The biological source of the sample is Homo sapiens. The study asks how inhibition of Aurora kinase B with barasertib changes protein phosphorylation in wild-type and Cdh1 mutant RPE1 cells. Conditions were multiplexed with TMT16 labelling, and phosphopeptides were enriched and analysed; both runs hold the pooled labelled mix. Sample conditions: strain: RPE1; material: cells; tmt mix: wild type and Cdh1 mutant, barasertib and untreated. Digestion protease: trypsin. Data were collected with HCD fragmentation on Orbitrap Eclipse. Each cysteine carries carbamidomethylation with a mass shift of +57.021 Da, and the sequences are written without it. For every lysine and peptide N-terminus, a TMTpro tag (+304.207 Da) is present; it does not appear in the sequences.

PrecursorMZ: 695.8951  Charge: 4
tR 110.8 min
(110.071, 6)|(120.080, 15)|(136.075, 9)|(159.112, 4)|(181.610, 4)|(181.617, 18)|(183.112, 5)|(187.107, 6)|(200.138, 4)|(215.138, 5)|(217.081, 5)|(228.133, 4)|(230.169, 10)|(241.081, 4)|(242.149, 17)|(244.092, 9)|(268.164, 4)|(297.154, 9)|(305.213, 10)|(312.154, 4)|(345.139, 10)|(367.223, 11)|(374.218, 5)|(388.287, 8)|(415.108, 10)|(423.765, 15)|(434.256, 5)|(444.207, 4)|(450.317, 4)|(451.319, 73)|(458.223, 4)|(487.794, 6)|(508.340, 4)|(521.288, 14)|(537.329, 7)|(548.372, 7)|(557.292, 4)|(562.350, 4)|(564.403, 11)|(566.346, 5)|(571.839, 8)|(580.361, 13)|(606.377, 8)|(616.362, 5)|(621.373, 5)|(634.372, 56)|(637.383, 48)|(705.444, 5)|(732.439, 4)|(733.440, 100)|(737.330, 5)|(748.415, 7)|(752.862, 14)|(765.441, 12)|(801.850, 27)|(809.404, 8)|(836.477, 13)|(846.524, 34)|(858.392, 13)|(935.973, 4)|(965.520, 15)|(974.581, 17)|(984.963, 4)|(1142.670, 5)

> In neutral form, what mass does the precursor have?
A neutral mass of 2779.551 Da follows from (m/z − 1.00728) × 4.

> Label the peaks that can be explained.
159.11  int(VS-CO)
187.11  int(VS)
200.14  int(QV-CO)
215.14  int(LT)
217.08  int(TD)
228.13  int(QV)
242.15  int(LQ)
244.09  int(DQ)
305.21  intact tag
345.14  int(TDQ)
374.22  y4-H2O++
434.26  b1
444.21  int(TDQV)
451.32  y1
458.22  int(LTDQ)
521.29  b2
562.35  y2-H2O
580.36  y2
606.38  a3
616.36  b3-H2O
634.37  b3
637.38  y3
705.44  a4
733.44  b4
748.42  y4-NH3
765.44  y4
836.48  y5
846.52  b5
965.52  y6
974.58  b6
1142.67  b8-H2O

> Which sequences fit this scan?
ESLVLQVSVLTDQVEAQGEK (confident)